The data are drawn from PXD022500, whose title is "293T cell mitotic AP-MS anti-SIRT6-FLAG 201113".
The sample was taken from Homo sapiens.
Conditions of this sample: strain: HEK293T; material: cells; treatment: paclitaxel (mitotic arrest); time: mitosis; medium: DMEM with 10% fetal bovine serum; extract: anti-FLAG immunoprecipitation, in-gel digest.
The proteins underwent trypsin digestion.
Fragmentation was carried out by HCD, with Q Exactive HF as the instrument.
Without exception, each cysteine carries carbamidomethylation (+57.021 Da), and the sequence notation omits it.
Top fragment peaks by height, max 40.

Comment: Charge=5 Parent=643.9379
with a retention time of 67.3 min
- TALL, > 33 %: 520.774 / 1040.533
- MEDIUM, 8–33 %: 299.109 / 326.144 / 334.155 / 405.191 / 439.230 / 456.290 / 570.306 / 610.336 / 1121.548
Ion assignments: y4 456.290; y9 1040.533; y9^2 520.774; y10^2 570.306; b10 1121.548; int(PGGN) 326.144; int(FW) 334.155; int(AFW) 405.191; int(PGGNI) 439.230
Sequences that fit:
1) ISGIKDFSWSPGGNIIAFWVPEDKDIPAR [about even, 60%]
Neutral mass: 3214.653 Da